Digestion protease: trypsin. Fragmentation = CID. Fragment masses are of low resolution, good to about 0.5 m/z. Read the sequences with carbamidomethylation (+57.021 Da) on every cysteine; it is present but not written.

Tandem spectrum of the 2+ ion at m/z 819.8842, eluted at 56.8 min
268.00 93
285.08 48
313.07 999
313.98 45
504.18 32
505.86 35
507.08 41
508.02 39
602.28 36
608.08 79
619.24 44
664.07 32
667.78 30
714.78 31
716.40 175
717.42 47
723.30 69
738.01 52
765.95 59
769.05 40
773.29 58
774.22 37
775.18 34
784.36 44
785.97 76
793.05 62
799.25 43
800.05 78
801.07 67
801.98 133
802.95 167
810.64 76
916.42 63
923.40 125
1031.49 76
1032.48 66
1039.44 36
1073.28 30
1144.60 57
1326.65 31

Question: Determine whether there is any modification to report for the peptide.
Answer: None.

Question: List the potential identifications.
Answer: AMEYIDVTPDVETR
How sure: 99%

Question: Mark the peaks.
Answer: y6 (716.40), b8 (923.40), y9 (1031.49), b6 (723.30), y8 (916.42), y10 (1144.60), y6 iso1 (717.42), y13²⁺ (784.36), y5 (619.24), y5-NH3 (602.28), y4 (504.18)

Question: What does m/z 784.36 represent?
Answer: m/z 784.36 is labelled y13²⁺, which refers to the last 13 residues (MEYIDVTPDVETR), charge 2+.

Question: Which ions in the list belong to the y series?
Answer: y4, y5, y6, y8, y9, y10 and y13.

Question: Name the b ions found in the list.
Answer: b6 and b8.